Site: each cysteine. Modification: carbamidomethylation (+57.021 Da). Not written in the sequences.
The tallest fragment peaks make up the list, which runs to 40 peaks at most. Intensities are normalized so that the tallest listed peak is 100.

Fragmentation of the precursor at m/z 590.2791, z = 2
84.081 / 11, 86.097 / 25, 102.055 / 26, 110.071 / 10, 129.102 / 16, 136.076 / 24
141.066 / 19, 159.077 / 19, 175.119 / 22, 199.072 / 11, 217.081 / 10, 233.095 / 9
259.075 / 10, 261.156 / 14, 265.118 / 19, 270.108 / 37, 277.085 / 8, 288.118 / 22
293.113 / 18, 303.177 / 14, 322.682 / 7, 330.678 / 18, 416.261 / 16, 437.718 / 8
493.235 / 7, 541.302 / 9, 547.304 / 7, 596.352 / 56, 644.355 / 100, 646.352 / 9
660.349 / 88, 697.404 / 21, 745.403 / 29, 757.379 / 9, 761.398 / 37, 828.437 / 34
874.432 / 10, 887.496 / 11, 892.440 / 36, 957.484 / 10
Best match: ASEMTPM[+15.9949]LQR (more likely than not); ASEM[+15.9949]TPMLQR (less likely)
From protein: Actin-related protein 2/3 complex subunit 5 (SMACR_09493, A0A8S8Z9M2)
Species: Sordaria macrospora
Fragment annotation, assuming the first: 175.119 = y1 | 303.177 = y2 | 416.261 = y3 | 660.349 = y5 | 330.678 = y5^2+ | 761.398 = y6 | 892.440 = y7 | 159.077 = b2 | 288.118 = b3 | 596.352 = y5-CH4SO | 697.404 = y6-CH4SO | 828.437 = y7-CH4SO | 874.432 = y7-H2O | 437.718 = y7-H2O^2+ | 957.484 = y8-CH4SO | 141.066 = b2-H2O | 270.108 = b3-H2O | 199.072 = SE-H2O internal | 217.081 = SE internal | 233.095 = MT internal | 86.097 = Imm-L/I | 102.055 = Imm-E

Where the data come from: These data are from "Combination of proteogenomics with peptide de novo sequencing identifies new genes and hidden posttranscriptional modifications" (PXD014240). The sample originates from Sordaria macrospora. Conditions of this sample: strain: R19027 (wild type); genotype: wild type; genome: PRJNA391581; material: mycelium; time: 7 days; medium: BMM liquid medium; method: trypsin digestion, pH 8. Digestion: trypsin.